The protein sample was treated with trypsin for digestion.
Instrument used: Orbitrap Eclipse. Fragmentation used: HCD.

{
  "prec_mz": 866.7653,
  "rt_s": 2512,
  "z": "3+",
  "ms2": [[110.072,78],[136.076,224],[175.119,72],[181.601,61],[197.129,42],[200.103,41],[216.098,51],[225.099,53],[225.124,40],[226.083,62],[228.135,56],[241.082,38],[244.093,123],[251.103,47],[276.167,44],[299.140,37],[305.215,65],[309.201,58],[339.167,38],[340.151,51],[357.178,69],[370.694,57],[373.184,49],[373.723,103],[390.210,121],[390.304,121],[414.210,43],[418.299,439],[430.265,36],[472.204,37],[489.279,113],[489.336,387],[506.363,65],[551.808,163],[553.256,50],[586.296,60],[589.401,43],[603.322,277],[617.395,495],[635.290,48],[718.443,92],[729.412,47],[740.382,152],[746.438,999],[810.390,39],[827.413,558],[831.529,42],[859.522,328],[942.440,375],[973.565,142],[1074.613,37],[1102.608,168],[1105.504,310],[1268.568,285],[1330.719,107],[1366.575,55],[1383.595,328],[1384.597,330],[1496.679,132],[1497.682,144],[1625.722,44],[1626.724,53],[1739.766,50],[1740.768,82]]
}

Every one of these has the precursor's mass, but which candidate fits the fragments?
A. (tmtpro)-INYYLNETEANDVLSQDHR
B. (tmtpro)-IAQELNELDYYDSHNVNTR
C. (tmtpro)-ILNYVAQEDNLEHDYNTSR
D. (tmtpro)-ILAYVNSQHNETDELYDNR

B, i.e. (tmtpro)-IAQELNELDYYDSHNVNTR. Count of matched b and y ions: 2 for A, 25 for B, 2 for C and 3 for D.

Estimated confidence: very strong, 99%
Fragment ions: 110.072 (imm. H), 136.076 (imm. Y), 175.119 (y1), 200.103 (int(AQ)), 216.098 (int(NT)), 225.099 (int(SH)), 226.083 (int(NE-18)), 228.135 (int(LN)), 244.093 (int(NE)), 276.167 (y2), 305.215 (whole tag), 339.167 (int(ELN-18)), 357.178 (int(ELN)), 370.694 (y6^2), 373.184 (y3-17), 390.210 (y3), 390.304 (a1), 414.210 (y7^2), 418.299 (b1), 472.204 (int(NELD)), 489.279 (y4), 489.336 (b2), 553.256 (y9^2), 586.296 (y5-17), 589.401 (a3), 603.322 (y5), 617.395 (b3), 718.443 (a4), 729.412 (b4-17), 740.382 (y6), 746.438 (b4), 810.390 (y7-17), 827.413 (y7), 831.529 (a5), 859.522 (b5), 942.440 (y8), 973.565 (b6), 1074.613 (a7), 1102.608 (b7), 1105.504 (y9), 1268.568 (y10), 1330.719 (b9), 1366.575 (y11-17), 1383.595 (y11), 1384.597 (y11 M+1), 1496.679 (y12), 1497.682 (y12 M+1), 1625.722 (y13), 1626.724 (y13 M+1), 1739.766 (y14), 1740.768 (y14 M+1)